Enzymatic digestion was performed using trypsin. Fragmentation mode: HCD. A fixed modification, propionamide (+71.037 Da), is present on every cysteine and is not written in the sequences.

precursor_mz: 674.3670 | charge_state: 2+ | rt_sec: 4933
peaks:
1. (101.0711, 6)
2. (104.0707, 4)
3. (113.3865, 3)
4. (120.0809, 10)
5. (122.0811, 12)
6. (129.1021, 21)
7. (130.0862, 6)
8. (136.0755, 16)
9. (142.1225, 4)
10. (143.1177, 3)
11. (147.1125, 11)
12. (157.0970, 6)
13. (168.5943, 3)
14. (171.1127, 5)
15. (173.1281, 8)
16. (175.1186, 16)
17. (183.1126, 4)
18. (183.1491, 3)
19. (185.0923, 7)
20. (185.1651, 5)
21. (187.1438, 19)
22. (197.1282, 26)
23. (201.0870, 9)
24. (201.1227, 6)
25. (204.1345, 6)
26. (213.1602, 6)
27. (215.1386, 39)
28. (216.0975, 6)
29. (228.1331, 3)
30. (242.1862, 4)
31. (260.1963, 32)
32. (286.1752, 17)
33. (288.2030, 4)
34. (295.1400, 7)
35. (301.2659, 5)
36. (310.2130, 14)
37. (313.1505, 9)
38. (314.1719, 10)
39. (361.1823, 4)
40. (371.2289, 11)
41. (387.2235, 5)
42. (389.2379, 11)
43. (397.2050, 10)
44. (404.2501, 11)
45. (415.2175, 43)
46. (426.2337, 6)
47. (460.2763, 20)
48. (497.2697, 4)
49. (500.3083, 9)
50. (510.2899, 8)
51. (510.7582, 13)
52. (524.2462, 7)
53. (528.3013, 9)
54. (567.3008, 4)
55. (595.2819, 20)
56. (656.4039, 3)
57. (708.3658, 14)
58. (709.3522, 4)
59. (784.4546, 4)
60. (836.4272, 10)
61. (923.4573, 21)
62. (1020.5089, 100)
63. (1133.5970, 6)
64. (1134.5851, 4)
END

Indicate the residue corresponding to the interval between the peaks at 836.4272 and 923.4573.
It works out to 87.0301, which fits serine (S) (residue mass 87.0320).

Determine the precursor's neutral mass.
1346.719 Da = 2 × (m/z − 1.00728).

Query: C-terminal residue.
Arginine, R.

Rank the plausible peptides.
LTIPSQIAYGER - secure

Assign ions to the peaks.
101.0711 → Imm-Q
136.0755 → Imm-Y
157.0970 → internal-PS-CO
175.1186 → y1
185.0923 → internal-PS
187.1438 → a2
197.1282 → b2-H2O
215.1386 → b2
216.0975 → internal-SQ
295.1400 → internal-PSQ-H2O
310.2130 → b3-H2O
313.1505 → internal-PSQ
361.1823 → y3
426.2337 → internal-IPSQ
497.2697 → internal-PSQIA
510.7582 → y9++
524.2462 → y4
567.3008 → y10++
595.2819 → y5
708.3658 → y6
836.4272 → y7
923.4573 → y8
1020.5089 → y9
1133.5970 → y10

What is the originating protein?
peptidylprolyl isomerase (PANT1444_LOCUS2493, A0A7S0E1D1, Phaeocystis antarctica), residues 97 to 108.

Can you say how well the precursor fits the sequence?
The expected m/z is 674.3670, making the error 0.0 ppm.

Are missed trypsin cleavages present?
Missed sites: 0.